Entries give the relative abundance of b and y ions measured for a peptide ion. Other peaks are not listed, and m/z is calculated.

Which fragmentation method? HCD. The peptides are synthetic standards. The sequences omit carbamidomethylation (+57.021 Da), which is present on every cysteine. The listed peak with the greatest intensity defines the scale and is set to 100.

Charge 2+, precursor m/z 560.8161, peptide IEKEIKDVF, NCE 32
166.086, 91 (y(1));
243.134, 76 (b(2));
265.155, 21 (y(2));
371.229, 27 (b(3));
428.742, 41 (b(7)^2+);
439.753, 83 (y(7)^2+);
478.277, 38 (b(8)^2+);
500.271, 44 (b(4));
504.274, 25 (y(8)^2+);
508.277, 46 (y(4));
613.356, 25 (b(5));
621.361, 35 (y(5));
741.451, 11 (b(6));
750.403, 46 (y(6));
856.477, 23 (b(7));
878.498, 100 (y(7));
955.546, 20 (b(8));
1007.541, 33 (y(8))

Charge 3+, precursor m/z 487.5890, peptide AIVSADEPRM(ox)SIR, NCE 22
175.119, 1 (y(1));
185.128, 18 (b(2));
284.197, 3 (b(3));
371.229, 1 (b(4));
388.216, 2 (y(6)^2+);
452.737, 2 (y(7)^2+);
470.248, 1 (b(9)^2+);
510.251, 3 (y(8)^2+);
545.769, 7 (y(9)^2+);
557.293, 3 (b(6));
589.285, 44 (y(10)^2+);
638.819, 100 (y(11)^2+);
686.336, 1 (b(7));
695.361, 1 (y(12)^2+)

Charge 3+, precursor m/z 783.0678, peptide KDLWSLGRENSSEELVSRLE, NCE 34
148.060, 8 (y(1));
244.129, 35 (b(2));
261.145, 11 (y(2));
357.213, 28 (b(3));
417.246, 5 (y(3));
478.769, 1 (b(8)^2+);
504.278, 26 (y(4));
543.291, 9 (b(9)^2+);
543.293, 9 (b(4));
600.312, 5 (b(10)^2+);
603.346, 29 (y(5));
630.325, 5 (b(5));
643.828, 3 (b(11)^2+);
687.344, 3 (b(12)^2+);
716.430, 26 (y(6));
751.865, 6 (b(13)^2+);
774.387, 5 (y(13)^2+);
802.897, 29 (y(14)^2+);
816.387, 8 (b(14)^2+);
845.473, 20 (y(7));
859.439, 28 (y(15)^2+);
872.929, 5 (b(15)^2+);
902.955, 100 (y(16)^2+);
922.463, 6 (b(16)^2+);
974.515, 9 (y(8));
995.995, 72 (y(17)^2+);
1044.029, 7 (b(18)^2+);
1052.537, 51 (y(18)^2+);
1061.547, 7 (y(9));
1110.051, 61 (y(19)^2+);
1148.579, 4 (y(10));
1262.622, 3 (y(11))

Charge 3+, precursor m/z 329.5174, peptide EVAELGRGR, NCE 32
175.119, 8 (y(1));
194.624, 1 (y(3)^2+);
223.135, 10 (y(4)^2+);
229.118, 1 (b(2));
232.140, 9 (y(2));
279.677, 52 (y(5)^2+);
300.155, 1 (b(3));
344.198, 30 (y(6)^2+);
379.717, 100 (y(7)^2+);
388.242, 1 (y(3));
429.251, 10 (y(8)^2+);
445.263, 4 (y(4));
558.347, 4 (y(5));
687.390, 1 (y(6));
758.427, 1 (y(7))

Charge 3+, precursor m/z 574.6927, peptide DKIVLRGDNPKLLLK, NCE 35
147.113, 68 (y(1));
244.129, 45 (b(2));
260.197, 46 (y(2));
356.260, 4 (y(6)^2+);
357.213, 22 (b(3));
373.281, 16 (y(3));
486.365, 12 (y(4));
614.460, 4 (y(5));
618.857, 13 (b(11)^2+);
633.898, 16 (y(11)^2+);
675.399, 23 (b(12)^2+);
683.432, 94 (y(12)^2+);
711.513, 5 (y(6));
731.941, 15 (b(13)^2+);
739.974, 100 (y(13)^2+);
825.556, 3 (y(7));
897.515, 6 (b(8));
1011.558, 8 (b(9))

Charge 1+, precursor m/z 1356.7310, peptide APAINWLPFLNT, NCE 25
169.097, 1 (b(2));
240.134, 1 (b(3));
347.193, 1 (y(3));
353.218, 4 (b(4));
467.261, 5 (b(5));
494.261, 1 (y(4));
591.314, 64 (y(5));
653.341, 25 (b(6));
704.398, 22 (y(6));
766.425, 100 (b(7));
863.477, 3 (b(8));
890.477, 7 (y(7));
1004.520, 4 (y(8));
1010.546, 11 (b(9));
1123.630, 24 (b(10));
1237.673, 12 (b(11));
1285.694, 2 (y(11))

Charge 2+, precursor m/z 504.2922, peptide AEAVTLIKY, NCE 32
182.081, 10 (y(1));
201.087, 100 (b(2));
272.124, 53 (b(3));
310.176, 62 (y(2));
319.200, 1 (y(5)^2+);
371.193, 3 (b(4));
423.260, 21 (y(3));
472.240, 2 (b(5));
536.344, 10 (y(4));
585.324, 3 (b(6));
637.392, 42 (y(5));
698.408, 1 (b(7));
736.460, 17 (y(6));
807.497, 43 (y(7));
936.540, 4 (y(8))

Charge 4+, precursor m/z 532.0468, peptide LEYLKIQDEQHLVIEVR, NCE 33
175.119, 39 (y(1));
243.134, 56 (b(2));
274.187, 89 (y(2));
403.230, 19 (y(3));
406.197, 11 (b(3));
433.266, 31 (y(7)^2+);
516.314, 54 (y(4));
536.302, 37 (y(13)^3+);
561.817, 6 (y(9)^2+);
573.997, 24 (y(14)^3+);
615.382, 100 (y(5));
619.330, 20 (y(10)^2+);
628.351, 35 (y(15)^3+);
647.376, 4 (b(5));
671.365, 18 (y(16)^3+);
683.360, 29 (y(11)^2+);
699.357, 6 (b(11)^2+);
728.466, 72 (y(6));
739.902, 73 (y(12)^2+);
803.949, 64 (y(13)^2+);
860.491, 16 (y(14)^2+);
865.525, 35 (y(7));
993.584, 5 (y(8));
1237.654, 15 (y(10))

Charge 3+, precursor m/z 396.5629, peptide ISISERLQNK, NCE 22
147.113, 3 (y(1));
201.123, 8 (b(2));
261.156, 2 (y(2));
394.225, 1 (y(6)^2+);
437.741, 11 (y(7)^2+);
494.283, 42 (y(8)^2+);
502.298, 1 (y(4));
537.799, 100 (y(9)^2+);
874.474, 3 (y(7))

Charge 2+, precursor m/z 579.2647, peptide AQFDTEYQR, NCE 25
175.119, 3 (y(1));
200.103, 58 (b(2));
303.178, 3 (y(2));
347.171, 6 (b(3));
348.669, 1 (y(5)^2+);
406.183, 1 (y(6)^2+);
462.198, 2 (b(4));
466.241, 7 (y(3));
479.717, 3 (y(7)^2+);
543.746, 3 (y(8)^2+);
563.246, 1 (b(5));
595.283, 6 (y(4));
692.289, 1 (b(6));
696.331, 16 (y(5));
811.358, 27 (y(6));
855.352, 1 (b(7));
958.427, 100 (y(7));
983.411, 1 (b(8));
1086.485, 1 (y(8))

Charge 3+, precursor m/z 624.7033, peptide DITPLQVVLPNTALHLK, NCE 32
147.113, 3 (y(1));
229.118, 67 (b(2));
260.197, 5 (y(2));
330.166, 22 (b(3));
341.716, 1 (y(6)^2+);
397.256, 17 (y(3));
398.737, 1 (y(7)^2+);
447.264, 41 (y(8)^2+);
503.806, 7 (y(9)^2+);
510.340, 10 (y(4));
581.377, 9 (y(5));
602.874, 1 (y(11)^2+);
666.904, 3 (y(12)^2+);
668.361, 3 (b(6));
682.425, 13 (y(6));
767.430, 6 (b(7));
771.972, 10 (y(14)^2+);
796.468, 13 (y(7));
822.496, 13 (y(15)^2+);
866.498, 3 (b(8));
893.520, 100 (y(8));
979.582, 1 (b(9));
1006.604, 33 (y(9));
1105.673, 31 (y(10));
1204.741, 16 (y(11));
1332.800, 5 (y(12));
1445.884, 1 (y(13))

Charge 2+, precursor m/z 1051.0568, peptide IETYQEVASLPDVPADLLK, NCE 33
147.113, 6 (y(1));
243.134, 7 (b(2));
260.197, 5 (y(2));
344.182, 4 (b(3));
373.281, 6 (y(3));
488.308, 7 (y(4));
635.304, 6 (b(5));
656.398, 98 (y(6));
755.466, 31 (y(7));
764.346, 9 (b(6));
863.415, 8 (b(7));
870.493, 3 (y(8));
967.546, 100 (y(9));
1080.630, 15 (y(10));
1167.662, 27 (y(11));
1238.699, 29 (y(12));
1337.767, 11 (y(13));
1466.810, 8 (y(14))